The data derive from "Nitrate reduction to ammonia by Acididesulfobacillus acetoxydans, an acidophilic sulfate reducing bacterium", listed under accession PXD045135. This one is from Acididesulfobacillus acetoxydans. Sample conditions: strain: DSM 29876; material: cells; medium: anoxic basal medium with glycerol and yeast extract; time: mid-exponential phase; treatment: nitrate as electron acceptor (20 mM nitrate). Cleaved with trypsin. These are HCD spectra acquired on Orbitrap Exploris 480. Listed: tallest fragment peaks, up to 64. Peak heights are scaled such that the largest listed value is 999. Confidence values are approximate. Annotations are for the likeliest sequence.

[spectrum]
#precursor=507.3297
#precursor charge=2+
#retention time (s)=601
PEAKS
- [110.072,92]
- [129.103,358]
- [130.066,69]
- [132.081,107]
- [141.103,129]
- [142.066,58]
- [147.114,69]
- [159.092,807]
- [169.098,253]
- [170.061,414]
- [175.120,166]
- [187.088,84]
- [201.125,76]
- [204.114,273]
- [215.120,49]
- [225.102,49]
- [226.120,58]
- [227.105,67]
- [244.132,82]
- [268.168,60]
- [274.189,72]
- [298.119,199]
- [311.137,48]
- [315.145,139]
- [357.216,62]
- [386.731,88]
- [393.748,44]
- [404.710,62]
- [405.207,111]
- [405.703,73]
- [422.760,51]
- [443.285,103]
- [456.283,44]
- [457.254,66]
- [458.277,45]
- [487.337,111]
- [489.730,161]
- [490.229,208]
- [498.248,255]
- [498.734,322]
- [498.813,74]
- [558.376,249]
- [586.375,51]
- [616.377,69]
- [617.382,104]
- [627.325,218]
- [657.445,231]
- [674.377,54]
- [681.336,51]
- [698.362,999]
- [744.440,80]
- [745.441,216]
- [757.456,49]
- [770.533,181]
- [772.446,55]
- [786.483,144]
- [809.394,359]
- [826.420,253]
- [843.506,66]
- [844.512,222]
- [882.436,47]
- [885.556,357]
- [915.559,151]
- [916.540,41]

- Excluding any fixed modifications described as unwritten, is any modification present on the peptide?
  No modifications to list.

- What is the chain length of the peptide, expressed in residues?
  9 residues in total.

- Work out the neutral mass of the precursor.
  M = (m/z − 1.00728) × 2 = 1012.645 Da.

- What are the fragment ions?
  129.103 = y1-H2O, 147.114 = y1, 226.120 = b2-H2O, 227.105 = b2-NH3, 244.132 = b2, 357.216 = b3, 443.285 = y8 2+, 456.283 = b4, 487.337 = y4, 498.813 = p-NH3 2+, 558.376 = y5, 657.445 = y6, 770.533 = y7, 885.556 = y8

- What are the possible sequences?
  KDIVAALRK
Match confidence: almost certain, 99%

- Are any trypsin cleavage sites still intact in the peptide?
  Cleavage was missed after K1 and R8, for a total of 2.

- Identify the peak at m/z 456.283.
  At m/z 456.283: b4, corresponding to the first 4 residues (KDIV), charge 1+.

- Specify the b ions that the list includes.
  b2, b3 and b4.